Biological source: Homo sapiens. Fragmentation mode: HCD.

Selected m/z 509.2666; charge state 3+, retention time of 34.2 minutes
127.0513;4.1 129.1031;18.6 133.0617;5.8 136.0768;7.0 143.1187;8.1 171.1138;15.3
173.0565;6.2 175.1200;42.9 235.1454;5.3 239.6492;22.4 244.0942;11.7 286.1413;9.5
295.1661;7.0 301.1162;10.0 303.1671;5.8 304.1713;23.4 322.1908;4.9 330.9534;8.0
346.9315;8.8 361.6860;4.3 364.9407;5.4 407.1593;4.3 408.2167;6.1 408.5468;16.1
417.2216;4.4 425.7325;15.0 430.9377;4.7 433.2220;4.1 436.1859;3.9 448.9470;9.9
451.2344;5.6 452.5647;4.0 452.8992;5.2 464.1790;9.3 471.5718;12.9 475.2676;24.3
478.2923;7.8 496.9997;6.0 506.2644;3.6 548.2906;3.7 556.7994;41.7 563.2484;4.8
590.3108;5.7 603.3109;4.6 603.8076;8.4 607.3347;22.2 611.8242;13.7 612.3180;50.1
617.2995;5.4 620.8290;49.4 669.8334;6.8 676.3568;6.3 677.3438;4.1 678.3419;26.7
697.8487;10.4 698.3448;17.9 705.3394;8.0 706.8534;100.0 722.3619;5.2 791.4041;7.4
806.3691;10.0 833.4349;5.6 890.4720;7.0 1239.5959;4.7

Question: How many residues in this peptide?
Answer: Length: 12 residues.

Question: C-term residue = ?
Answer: Residue: arginine (R).

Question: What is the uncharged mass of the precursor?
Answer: Applying (m/z − 1.00728) × 3 yields 1524.778 Da.

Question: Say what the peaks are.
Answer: 175.1200 [y1 +R] | 478.2923 [y3 +FR] | 239.6492 [y3^2] | 607.3347 [y4 +E] | 304.1713 [y4^2] | 722.3619 [y5 +D] | 361.6860 [y5^2] | 425.7325 [y6^2 +K] | 475.2676 [y7^2 +V] | 556.7994 [y8^2 +Y] | 620.8290 [y9^2 +Q] | 678.3419 [y10^2 +D] | 452.5647 [y10^3] | 706.8534 [y11^2 +G] | 471.5718 [y11^3] | 171.1138 [b2 +LG] | 286.1413 [b3 +D] | 590.3108 [y4-17] | 295.1661 [y4-18^2] | 705.3394 [y5-17] | 833.4349 [y6-17] | 417.2216 [y6-17^2] | 548.2906 [y8-17^2] | 611.8242 [y9-18^2] | 612.3180 [y9-17^2] | 669.8334 [y10-17^2] | 697.8487 [y11-18^2] | 698.3448 [y11-17^2] | 143.1187 [a2] | 173.0565 [int. GD] | 244.0942 [int. DQ] | 301.1162 [int. GDQ] | 407.1593 [int. DQY] | 433.2220 [int. EFR] | 464.1790 [int. GDQY] | 506.2644 [int. YVKD] | 136.0768 [imm. Y] | 452.8992 [y10^3 13C]

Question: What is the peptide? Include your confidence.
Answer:
1) LGDQYVKDEFRR (confidence 0.99)